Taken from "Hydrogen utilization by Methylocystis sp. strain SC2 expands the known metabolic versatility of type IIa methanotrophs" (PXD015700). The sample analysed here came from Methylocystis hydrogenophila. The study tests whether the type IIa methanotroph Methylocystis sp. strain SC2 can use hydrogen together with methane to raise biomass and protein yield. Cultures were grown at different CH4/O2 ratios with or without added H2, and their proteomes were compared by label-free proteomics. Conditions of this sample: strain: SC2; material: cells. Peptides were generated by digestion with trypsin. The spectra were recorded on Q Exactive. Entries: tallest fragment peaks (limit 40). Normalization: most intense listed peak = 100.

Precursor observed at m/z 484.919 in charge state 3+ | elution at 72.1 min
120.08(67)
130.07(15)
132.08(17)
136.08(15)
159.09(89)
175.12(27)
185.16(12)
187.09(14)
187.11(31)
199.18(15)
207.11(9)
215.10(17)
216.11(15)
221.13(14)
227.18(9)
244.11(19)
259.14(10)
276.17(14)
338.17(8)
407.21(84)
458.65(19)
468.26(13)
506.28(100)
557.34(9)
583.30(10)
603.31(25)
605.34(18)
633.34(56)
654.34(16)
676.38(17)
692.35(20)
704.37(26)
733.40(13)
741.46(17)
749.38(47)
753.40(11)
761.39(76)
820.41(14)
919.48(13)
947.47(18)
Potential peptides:
* RVETFAGWVMTR (confident, 99%)
Modifications: none
Backbone bonds with an ion: 7 of 11
Precursor neutral mass: 1451.735 Da
Residues whose order the peaks leave open: R1-F5
Ion assignments: {"b2-NH3++": 120.08, "immonium W": 159.09, "y1": 175.12, "int GW-CO": 216.11, "int GW": 244.11, "y2-NH3": 259.14, "y2": 276.17, "y5-NH3++": 338.17, "y3": 407.21, "b4-H2O": 468.26, "y4": 506.28, "a5": 605.34, "b5": 633.34, "a6": 676.38, "y5": 692.35, "b6": 704.37, "a7": 733.40, "y6": 749.38, "b7": 761.39, "y7": 820.41, "a8": 919.48, "b8": 947.47}